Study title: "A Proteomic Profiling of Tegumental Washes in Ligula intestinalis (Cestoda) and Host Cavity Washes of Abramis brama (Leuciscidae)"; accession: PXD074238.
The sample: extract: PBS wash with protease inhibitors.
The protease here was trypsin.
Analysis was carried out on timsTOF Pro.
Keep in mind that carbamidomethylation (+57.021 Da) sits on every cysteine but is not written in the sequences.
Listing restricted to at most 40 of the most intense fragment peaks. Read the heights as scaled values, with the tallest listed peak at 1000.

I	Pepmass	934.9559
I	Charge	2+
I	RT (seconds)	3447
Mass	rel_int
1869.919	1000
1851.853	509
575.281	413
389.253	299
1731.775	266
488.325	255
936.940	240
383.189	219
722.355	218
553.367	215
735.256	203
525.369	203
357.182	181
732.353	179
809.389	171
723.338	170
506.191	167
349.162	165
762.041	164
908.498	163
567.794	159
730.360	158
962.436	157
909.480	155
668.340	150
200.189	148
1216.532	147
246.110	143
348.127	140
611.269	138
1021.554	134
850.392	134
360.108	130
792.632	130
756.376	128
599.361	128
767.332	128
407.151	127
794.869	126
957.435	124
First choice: MESASDNIIQEYVTLR, 90%
Precursor error: -0.7 ppm
Share of listed intensity explained: 17%
Observed mass: 1867.897 Da
Ion assignments:
y3+ 389.253
y4+ 488.325
y7+ 908.498
y8+ 1021.554
b3+ 348.127
b5+ 506.191
b7+ 735.256